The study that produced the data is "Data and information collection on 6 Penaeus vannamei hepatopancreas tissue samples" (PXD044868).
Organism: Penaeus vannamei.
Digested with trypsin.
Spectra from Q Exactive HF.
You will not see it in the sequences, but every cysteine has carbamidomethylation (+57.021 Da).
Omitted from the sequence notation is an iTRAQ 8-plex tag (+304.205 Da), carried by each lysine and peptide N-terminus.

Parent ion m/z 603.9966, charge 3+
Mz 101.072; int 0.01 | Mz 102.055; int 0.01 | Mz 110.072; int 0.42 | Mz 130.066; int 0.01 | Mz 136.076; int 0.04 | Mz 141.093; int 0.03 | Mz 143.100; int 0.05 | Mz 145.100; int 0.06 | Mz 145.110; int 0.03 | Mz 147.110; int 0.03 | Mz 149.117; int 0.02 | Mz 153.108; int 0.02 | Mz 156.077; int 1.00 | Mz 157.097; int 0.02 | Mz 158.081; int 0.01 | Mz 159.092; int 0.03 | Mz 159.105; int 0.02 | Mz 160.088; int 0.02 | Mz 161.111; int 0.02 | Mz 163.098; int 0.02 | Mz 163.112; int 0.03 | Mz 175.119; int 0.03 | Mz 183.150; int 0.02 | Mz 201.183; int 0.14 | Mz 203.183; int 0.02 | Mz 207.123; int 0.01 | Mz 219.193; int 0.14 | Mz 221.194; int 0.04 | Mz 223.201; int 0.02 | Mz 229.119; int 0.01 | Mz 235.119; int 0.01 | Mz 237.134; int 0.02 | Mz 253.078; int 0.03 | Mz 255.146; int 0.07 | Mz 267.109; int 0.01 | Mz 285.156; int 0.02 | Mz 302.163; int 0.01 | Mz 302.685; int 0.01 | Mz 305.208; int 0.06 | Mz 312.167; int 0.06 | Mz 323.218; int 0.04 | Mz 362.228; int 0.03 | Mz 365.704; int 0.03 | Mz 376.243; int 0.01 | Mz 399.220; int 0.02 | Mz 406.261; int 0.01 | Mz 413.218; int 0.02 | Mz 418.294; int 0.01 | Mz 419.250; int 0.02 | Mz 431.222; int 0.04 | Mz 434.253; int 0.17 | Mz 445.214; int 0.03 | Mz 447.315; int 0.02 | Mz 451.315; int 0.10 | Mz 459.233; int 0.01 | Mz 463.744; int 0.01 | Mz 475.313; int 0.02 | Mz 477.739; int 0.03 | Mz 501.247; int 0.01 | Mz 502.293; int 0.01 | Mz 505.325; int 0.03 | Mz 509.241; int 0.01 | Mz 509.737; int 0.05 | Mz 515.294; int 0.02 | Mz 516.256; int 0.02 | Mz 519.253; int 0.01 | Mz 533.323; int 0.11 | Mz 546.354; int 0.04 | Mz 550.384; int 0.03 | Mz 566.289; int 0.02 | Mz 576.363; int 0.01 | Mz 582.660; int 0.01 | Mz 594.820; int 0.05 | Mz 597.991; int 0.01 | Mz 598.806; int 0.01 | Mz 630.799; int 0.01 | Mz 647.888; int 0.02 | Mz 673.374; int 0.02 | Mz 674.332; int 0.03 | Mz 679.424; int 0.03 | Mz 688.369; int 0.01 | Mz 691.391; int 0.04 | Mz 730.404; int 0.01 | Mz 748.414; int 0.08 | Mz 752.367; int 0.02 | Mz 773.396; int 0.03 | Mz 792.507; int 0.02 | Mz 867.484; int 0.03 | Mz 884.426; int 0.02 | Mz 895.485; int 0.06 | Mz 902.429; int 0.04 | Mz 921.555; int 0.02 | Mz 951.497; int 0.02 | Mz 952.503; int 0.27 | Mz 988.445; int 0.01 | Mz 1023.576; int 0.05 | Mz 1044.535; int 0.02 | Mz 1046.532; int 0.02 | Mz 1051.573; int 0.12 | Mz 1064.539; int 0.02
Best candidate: NM[Oxidation]WHEIEVK [near certain]
Modifications: oxidation on M2 | Error: -1.4 ppm | Share of listed intensity explained: 19% | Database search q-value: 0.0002 | Protein: Uncharacterized protein (C7M84_024661, A0A3R7NAX5) | Precursor neutral mass: 1808.968 Da
Annotated peaks:
102.055 E immonium
110.072 H immonium
159.092 W immonium
305.208 intact tag
419.250 b1
445.214 b4 2+
451.315 y1
502.293 b2-CH4SO
509.737 b5 2+
550.384 y2
566.289 b2
582.660 precursor-CH4SO 3+
597.991 precursor-H2O 3+
630.799 b7 2+
679.424 y3
688.369 b3-CH4SO
752.367 b3
792.507 y4
921.555 y5